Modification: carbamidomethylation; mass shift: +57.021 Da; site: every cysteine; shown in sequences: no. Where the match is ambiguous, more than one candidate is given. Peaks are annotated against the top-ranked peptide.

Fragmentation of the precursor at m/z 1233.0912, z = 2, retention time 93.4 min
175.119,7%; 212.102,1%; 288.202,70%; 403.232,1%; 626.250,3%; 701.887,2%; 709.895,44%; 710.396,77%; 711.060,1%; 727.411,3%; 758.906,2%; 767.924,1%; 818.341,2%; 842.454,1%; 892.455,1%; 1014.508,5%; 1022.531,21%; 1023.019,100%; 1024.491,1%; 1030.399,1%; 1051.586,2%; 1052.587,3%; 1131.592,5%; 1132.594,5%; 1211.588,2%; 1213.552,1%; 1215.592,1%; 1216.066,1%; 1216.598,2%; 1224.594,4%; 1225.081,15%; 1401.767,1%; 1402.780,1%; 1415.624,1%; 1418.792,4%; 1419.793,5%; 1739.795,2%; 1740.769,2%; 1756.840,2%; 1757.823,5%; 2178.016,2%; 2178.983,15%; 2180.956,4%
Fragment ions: 175.12 = y1+; 288.20 = y2+; 403.23 = y3+; 727.41 = y6+; 1051.59 = y9+; 1418.79 = y12+; 709.90 = y12++; 1022.53 = y18++; 818.34 = b7+; 2178.02 = b19+; 710.40 = y6-NH3+; 1401.77 = y12-NH3+; 758.91 = y13-NH3++; 1224.59 = precursor-NH3++; 212.10 = int(PN); 1402.78 = y12-NH3+ iso1; 1419.79 = y12+ iso1
Peptide: (ac)-TYDPNNANDPNRPLNPNLDLR, probability 90%
Chemical formula: C104H161N33O37; Calculated monoisotopic mass: 2464.1731 Da; Intensity explained: 57%; Measured neutral mass: 2464.168 Da; Order taken from the database: T1-D3, P4-A7, N8-D9, P10-R12, P13-N15, P16-L18

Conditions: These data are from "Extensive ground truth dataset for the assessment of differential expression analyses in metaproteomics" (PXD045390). Proteolytic enzyme: trypsin. The instrument was Orbitrap Exploris 480, and the fragmentation method was HCD.